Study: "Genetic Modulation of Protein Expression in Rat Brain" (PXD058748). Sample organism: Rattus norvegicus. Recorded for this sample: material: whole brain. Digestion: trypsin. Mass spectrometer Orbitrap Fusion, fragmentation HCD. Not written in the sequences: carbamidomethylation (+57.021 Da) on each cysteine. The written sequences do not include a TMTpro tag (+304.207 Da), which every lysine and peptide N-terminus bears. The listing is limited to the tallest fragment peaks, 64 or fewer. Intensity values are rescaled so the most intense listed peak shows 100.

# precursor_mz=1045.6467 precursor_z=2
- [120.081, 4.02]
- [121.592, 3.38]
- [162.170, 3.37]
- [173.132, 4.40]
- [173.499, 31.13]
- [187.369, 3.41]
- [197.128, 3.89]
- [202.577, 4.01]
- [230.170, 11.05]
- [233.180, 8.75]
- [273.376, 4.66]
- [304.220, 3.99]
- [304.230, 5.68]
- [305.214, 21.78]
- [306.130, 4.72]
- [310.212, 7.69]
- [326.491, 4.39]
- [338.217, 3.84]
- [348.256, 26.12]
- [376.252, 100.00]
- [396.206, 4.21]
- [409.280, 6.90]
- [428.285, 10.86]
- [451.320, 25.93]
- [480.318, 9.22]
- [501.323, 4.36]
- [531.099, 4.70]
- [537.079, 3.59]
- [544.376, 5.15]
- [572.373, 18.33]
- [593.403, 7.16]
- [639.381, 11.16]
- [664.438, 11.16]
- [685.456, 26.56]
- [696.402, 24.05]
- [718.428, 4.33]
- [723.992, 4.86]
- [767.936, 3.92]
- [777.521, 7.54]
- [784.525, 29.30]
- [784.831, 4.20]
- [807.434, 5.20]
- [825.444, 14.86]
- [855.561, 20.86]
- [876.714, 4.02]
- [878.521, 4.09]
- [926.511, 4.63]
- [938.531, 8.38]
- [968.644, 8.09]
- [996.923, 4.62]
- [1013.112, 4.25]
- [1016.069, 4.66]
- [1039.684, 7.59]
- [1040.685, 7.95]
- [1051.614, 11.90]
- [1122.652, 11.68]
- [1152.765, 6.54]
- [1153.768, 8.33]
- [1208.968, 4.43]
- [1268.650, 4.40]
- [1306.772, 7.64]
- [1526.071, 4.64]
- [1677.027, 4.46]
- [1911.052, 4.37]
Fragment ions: 451.320 y1 +K; 639.381 y3 +GM; 696.402 y4 +G; 825.444 y5 +E; 938.531 y6 +I; 1051.614 y7 +L; 1122.652 y8 +A; 1306.772 y10 +AL; 376.252 b1 +A; 572.373 b3 +PV; 685.456 b4 +L; 784.525 b5 +V; 855.561 b6 +A; 968.644 b7 +L; 1039.684 b8 +A; 1152.765 b9 +L; 807.434 y5-H2O; 348.256 a1; 544.376 a3; 197.128 int(PV); 310.212 int(PVL); 409.280 int(PVLV); 480.318 int(PVLVA); 593.403 int(PVLVAL); 305.214 tag ion; 1040.685 b8+i; 1153.768 b9+i
Peptide call: APVLVALALIEGGMK (99%)
Mass error: -2.0 ppm | Share of listed intensity explained: 67% | Cleavages seen: 12 of 14 | Source protein: Protein tyrosine phosphatase type IVA 1 (Ptp4a1, Q78EG7) | Position in protein: 111-125 | Taxon: Rattus norvegicus | Neutral mass: 2089.279 Da | Stretches of unproven order: P2-V3, G13-M14